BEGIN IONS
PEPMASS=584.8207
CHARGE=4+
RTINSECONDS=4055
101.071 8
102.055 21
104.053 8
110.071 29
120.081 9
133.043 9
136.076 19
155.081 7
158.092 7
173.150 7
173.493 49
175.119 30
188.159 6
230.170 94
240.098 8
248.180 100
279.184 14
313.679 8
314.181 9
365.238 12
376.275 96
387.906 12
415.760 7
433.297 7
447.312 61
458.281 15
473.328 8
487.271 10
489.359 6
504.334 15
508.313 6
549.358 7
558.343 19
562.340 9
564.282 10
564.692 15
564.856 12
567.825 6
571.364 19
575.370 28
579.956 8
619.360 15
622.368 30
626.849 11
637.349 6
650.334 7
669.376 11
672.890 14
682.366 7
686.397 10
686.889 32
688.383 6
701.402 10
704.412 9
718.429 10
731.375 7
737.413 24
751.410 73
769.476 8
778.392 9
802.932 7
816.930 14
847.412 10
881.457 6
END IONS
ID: [+229.1629]-K[+100.0160]LAEK[+229.1629]DEEMEQAK[+229.1629] - 90%
Modified residues: a TMT 6/10/11-plex tag on the N-terminus, succinylation on K1, a TMT 6/10/11-plex tag on K5 and a TMT 6/10/11-plex tag on K13 | Molecular formula: C92[13C]12H173N20[15N]3O34S | Theoretical neutral mass: 2335.2550 Da | Precursor error: -0.5 ppm | Share of listed intensity explained: 48% | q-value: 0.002 | Precursor neutral mass: 2335.254 Da | Order taken from the database: A3-K5
Assignments: 376.28 y1, 447.31 y2, 575.37 y3, 704.41 y4, 458.28 b1, 571.36 b2, 564.86 b5^2+, 622.37 b6^2+, 686.89 b7^2+, 751.41 b8^2+, 816.93 b9^2+, 881.46 b10^2+, 558.34 y3-NH3, 686.40 y4-H2O, 731.38 EK[+229.1629]DE internal, 101.07 imm(Q), 102.06 imm(E), 104.05 imm(M), 230.17 intact tag

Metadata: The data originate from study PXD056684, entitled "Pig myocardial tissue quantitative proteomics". Biological source: Sus scrofa domesticus. Sample details: strain: Large White; material: myocardial tissue. Digestion protease: trypsin. Acquisition: HCD on Orbitrap Fusion.